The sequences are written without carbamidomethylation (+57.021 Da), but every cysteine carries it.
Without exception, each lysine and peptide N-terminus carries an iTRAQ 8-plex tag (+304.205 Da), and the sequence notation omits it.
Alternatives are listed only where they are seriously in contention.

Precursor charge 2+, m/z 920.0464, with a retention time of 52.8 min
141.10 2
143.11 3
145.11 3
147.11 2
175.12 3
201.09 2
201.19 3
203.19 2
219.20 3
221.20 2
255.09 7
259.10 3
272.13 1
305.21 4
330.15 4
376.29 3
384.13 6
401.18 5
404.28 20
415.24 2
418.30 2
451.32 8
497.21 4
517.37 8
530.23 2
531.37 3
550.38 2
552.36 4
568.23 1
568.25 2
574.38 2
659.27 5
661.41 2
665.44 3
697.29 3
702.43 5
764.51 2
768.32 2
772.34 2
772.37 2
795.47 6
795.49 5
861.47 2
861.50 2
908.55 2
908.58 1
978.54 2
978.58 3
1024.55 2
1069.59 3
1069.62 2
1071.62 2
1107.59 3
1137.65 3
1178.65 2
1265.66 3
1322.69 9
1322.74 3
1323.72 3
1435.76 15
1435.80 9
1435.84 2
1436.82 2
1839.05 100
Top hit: VLGSAEYLPVFALR [almost certain, 99%]
PTMs: only the fixed ones | Error: +9.4 ppm | Cleavages seen: 7 of 13 | Observed mass: 1838.078 Da | Residues whose order the peaks leave open: A5-E6, P9-R14
Fragment annotation: [(305.21, "intact tag"), (376.29, "a1"), (404.28, "b1"), (517.37, "b2"), (574.38, "b3"), (661.41, "b4"), (702.43, "y6"), (861.50, "b6"), (978.58, "y8"), (1024.55, "b7"), (1137.65, "b8"), (1178.65, "y10"), (1265.66, "y11"), (1322.69, "y12"), (1435.80, "y13")]

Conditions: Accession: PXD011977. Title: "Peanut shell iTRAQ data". Sample species: Arachis hypogaea. Proteins were digested with trypsin. Spectra from TripleTOF 5600.